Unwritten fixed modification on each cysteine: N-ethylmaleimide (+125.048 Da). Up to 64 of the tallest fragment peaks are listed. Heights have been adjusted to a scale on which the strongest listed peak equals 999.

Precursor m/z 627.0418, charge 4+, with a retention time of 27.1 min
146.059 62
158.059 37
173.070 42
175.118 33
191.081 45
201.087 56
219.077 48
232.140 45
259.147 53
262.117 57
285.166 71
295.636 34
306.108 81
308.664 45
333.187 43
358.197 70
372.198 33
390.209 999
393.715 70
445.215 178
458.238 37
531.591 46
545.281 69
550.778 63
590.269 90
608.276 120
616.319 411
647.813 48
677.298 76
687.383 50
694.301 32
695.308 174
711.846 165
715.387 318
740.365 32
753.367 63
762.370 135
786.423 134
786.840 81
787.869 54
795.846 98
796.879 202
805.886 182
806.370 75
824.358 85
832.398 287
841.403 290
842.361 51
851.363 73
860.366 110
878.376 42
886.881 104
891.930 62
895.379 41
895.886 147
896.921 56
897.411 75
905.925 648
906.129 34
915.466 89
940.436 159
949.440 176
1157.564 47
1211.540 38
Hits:
1. RQPYAVAENAGHQTSAESW(diox)GTGR - strong, 90%
Molecular formula: C104H157N35O38 | Calculated mass: 2504.1429 Da | Precursor error: -1.9 ppm | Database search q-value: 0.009 | Order not shown by the fragments: R1-Q2, P3-Y4, N9-A10
Annotated peaks: y1 = 175.118, int(AE) = 201.087, y2 = 232.140, b2 = 285.166, y5-H2O(2+) = 295.636, int(SW(diox)) = 306.108, b5(2+) = 308.664, y3 = 333.187, b6(2+) = 358.197, y4-H2O = 372.198, y4 = 390.209, b7(2+) = 393.715, b8(2+) = 458.238, b4 = 545.281, b10(2+) = 550.778, y5-H2O = 590.269, y5 = 608.276, b5 = 616.319, b12(2+) = 647.813, y6-H2O = 677.298, y13-H2O(2+) = 694.301, y6 = 695.308, b13(2+) = 711.846, b6 = 715.387, b14-H2O(2+) = 753.367, b14(2+) = 762.370, b7 = 786.423, y15-H2O(2+) = 786.840, y15(2+) = 795.846, b15-H2O(2+) = 796.879, b15(2+) = 805.886, y7 = 824.358, b16-H2O(2+) = 832.398, b16(2+) = 841.403, y16-H2O(2+) = 851.363, y16(2+) = 860.366, y17-H2O(2+) = 886.881, y17(2+) = 895.886, b17-H2O(2+) = 896.921, b17-NH3(2+) = 897.411, b17(2+) = 905.925, b8 = 915.466, b18-H2O(2+) = 940.436, b18(2+) = 949.440, b11 = 1157.564

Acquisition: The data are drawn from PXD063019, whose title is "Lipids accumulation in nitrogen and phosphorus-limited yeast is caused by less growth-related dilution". Species in the dataset: Yarrowia lipolytica and Rhodotorula toruloides. Experimental condition: strain: IFO0880; material: cells; method: label-free data-dependent acquisition, Orbitrap Fusion Lumos. Digestion was done with trypsin. MS2 fragmentation method: HCD.